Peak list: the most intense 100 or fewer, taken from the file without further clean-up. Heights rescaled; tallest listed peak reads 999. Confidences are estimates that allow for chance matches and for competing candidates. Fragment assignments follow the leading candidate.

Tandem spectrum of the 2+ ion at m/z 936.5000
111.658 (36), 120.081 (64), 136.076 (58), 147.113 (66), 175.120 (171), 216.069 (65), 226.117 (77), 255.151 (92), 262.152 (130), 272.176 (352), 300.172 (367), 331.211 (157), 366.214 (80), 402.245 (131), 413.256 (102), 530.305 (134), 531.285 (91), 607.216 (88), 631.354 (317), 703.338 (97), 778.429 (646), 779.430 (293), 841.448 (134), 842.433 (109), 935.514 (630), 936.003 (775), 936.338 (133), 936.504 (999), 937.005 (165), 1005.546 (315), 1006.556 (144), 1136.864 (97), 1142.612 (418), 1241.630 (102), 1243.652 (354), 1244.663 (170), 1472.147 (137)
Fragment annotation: 175.120 [y1]; 331.211 [y3]; 402.245 [y4]; 530.305 [y5]; 631.354 [y6]; 778.429 [y7]; 1005.546 [y9]; 1142.612 [y10]; 1243.652 [y11]; 300.172 [b2]; 413.256 [b3]; 272.176 [a2]; 936.003 [precursor++]; 120.081 [immonium F]; 779.430 [y7 isotope]; 936.504 [precursor++ isotope]; 937.005 [precursor++ 2nd isotope]; 1006.556 [y9 isotope]; 1244.663 [y11 isotope]
Candidate: WILSQTHNIFTQAGVR picked at isotope +1
Chance of being right: 85%
PTMs: none; Molecular formula: C85H131N25O23; Monoisotopic mass: 1869.9850 Da; Matched intensity: 73%; Bonds covered: 11 of 15; Protein's organism: Homo sapiens; Order not fixed by the main ion series: W1-I2, S4-Q5, N8-I9, G14-V15

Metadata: The material is from Homo sapiens. Digest: trypsin. Precursors were fragmented using HCD.